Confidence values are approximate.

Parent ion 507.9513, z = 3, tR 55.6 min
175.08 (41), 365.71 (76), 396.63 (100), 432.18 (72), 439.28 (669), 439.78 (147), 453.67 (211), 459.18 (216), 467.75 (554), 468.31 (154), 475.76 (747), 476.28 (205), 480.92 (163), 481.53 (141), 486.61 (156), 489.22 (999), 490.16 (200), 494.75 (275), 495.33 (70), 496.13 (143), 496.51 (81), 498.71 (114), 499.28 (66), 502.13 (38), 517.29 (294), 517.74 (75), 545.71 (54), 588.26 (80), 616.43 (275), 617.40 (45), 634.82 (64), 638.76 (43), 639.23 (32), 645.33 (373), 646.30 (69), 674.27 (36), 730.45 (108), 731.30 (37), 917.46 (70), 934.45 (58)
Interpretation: (tmtpro)-IVVNM(ox)GVGDAAR [99%]
Modified residues: a TMTpro tag on the N-terminus and oxidation on M5; Molecular formula: C58[13C]7H113N17[15N]2O20S; Matched intensity: 59%; Bonds covered: 8 of 11; Organism: Streptomyces formicae; Order not shown by the fragments: I1-V3, D9-A10
Peak annotations: 175.08 (y1), 432.18 (y4), 489.22 (y5), 588.26 (y6), 645.33 (y7), 396.63 (y8^2+), 453.67 (y9^2+), 616.43 (b3), 730.45 (b4), 365.71 (b4^2+), 439.28 (b5^2+), 934.45 (b6), 467.75 (b6^2+), 517.74 (b7^2+), 545.71 (b8^2+), 638.76 (b10^2+), 674.27 (b11^2+), 499.28 (b2-18), 917.46 (b6-17), 502.13 (precursor-18^3+), 490.16 (y5 13C), 617.40 (b3 13C), 646.30 (y7 13C), 731.30 (b4 13C)

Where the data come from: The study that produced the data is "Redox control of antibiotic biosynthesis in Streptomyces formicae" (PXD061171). Species: Streptomyces formicae. The sample: material: whole-cell biomass; medium: SFM agar; time: 5 days growth. The digesting enzyme was trypsin. The measurements used Orbitrap Eclipse as the mass spectrometer and CID for fragmentation. Low-resolution MS/MS; allow 0.5 m/z on fragment masses.